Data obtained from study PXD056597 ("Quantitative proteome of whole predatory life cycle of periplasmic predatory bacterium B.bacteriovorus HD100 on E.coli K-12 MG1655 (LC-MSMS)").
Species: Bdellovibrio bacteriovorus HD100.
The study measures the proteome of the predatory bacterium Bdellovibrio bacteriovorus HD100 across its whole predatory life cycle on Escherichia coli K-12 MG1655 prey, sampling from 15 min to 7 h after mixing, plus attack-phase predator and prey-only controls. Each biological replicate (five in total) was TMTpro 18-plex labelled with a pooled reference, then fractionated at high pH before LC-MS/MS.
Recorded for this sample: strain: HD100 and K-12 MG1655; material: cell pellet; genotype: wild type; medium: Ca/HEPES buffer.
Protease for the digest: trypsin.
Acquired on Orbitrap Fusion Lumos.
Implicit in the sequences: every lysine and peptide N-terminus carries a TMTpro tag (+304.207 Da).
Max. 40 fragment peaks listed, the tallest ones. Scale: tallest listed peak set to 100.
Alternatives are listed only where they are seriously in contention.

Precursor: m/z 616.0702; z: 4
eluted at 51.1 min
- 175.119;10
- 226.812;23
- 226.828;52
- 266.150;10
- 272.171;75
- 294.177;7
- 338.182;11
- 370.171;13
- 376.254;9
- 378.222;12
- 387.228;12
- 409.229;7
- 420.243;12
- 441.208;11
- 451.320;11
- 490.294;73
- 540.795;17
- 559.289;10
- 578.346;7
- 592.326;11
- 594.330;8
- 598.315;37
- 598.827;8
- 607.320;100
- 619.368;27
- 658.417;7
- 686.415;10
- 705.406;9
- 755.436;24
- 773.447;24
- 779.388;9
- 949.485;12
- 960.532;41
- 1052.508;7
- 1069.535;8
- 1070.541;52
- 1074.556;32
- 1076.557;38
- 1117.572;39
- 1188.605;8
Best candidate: AGGPVSMPSGQAPASNEPLHPR
Assignment confidence: almost certain, 99%
Not ruled out: -
PTMs: only the fixed ones; Formula: C99[13C]7H170N30[15N]2O33S; Taxon: Bdellovibrio bacteriovorus; Measured neutral mass: 2460.252 Da
Ions assigned: 175.119 (y1+); 272.171 (y2+); 409.229 (y3+); 619.368 (y5+); 949.485 (y8+); 1117.572 (y10+); 559.289 (y10++); 1188.605 (y11+); 779.388 (y15++); 376.254 (b1+); 490.294 (b3+); 686.415 (b5+); 773.447 (b6+); 755.436 (b6-H2O+); 658.417 (a5+); 370.171 (internal PSGQ); 441.208 (internal PSGQA)